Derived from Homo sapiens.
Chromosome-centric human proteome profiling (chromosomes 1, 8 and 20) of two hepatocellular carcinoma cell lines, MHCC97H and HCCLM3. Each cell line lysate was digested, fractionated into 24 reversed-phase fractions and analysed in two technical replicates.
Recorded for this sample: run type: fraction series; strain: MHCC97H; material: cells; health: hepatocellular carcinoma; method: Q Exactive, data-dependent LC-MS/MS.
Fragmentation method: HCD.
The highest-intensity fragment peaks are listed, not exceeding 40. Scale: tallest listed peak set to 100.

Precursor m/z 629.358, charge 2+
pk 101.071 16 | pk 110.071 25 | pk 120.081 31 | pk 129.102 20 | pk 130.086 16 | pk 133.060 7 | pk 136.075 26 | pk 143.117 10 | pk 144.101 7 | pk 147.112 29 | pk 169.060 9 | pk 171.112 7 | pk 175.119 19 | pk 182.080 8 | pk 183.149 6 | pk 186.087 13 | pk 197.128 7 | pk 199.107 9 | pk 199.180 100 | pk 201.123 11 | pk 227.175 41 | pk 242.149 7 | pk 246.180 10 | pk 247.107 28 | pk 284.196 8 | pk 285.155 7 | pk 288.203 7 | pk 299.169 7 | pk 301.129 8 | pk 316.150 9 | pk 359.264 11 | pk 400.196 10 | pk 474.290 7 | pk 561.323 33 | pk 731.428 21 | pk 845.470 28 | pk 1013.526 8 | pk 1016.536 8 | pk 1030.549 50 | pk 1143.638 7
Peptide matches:
1) ILGQNGISDLVK at M+1 - highly likely, 90%
Modified residues: none
Monoisotopic mass: 1255.7136 Da
Share of listed intensity explained: 68%
Bond coverage: 10 of 11
Measured neutral mass: 1256.701 Da (M+1 peak)
Order not shown by the fragments: G6-I7
Peak labels:
101.07 → Imm-Q
129.10 → y1-H2O
130.09 → y1-NH3
143.12 → int LG-CO
147.11 → y1
171.11 → int LG
186.09 → int GQ
199.18 → a2
201.12 → int IS
227.18 → b2
246.18 → y2
284.20 → b3
285.16 → int NGI
299.17 → int LGQ
316.15 → int ISD
359.26 → y3
474.29 → y4
561.32 → y5
731.43 → y7
845.47 → y8
1013.53 → y10-NH3
1030.55 → y10
1143.64 → y11